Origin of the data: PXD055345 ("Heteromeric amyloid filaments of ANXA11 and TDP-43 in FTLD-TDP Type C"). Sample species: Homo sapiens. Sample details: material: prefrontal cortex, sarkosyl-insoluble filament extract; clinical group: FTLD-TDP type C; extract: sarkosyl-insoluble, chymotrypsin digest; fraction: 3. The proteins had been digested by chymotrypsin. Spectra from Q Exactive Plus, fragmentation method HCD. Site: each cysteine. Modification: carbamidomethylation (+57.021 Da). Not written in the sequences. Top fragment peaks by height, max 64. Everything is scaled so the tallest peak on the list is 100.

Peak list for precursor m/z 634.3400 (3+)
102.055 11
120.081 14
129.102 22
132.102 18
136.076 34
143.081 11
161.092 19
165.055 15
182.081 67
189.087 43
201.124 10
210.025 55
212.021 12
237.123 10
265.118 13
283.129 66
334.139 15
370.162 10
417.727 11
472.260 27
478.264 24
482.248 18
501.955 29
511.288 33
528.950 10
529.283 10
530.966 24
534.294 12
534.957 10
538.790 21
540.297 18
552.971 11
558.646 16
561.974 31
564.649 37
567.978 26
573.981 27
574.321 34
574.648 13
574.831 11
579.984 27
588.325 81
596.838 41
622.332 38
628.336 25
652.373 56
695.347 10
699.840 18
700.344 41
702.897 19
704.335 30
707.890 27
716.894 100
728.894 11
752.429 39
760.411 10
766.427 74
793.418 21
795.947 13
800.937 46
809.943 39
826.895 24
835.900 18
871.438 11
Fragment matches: 102.06 (imm(E)), 136.08 (imm(Y)), 161.09 (internal-ST-CO), 182.08 (y1), 189.09 (internal-ST), 265.12 (y2-H2O), 283.13 (y2), 370.16 (y3), 417.73 (b6^2), 482.25 (b7^2), 538.79 (b8^2), 588.33 (b9^2), 628.34 (precursor-H2O^3), 652.37 (b10^2), 707.89 (b11-H2O^2), 716.89 (b11^2), 766.43 (b12^2), 800.94 (b13-H2O^2), 809.94 (b13^2)
Peptide matches:
- SQK[Trimethyl]RYEEIVKEVSTY	moderate, 80%
- other	very low, 20%
Measured neutral mass: 1899.998 Da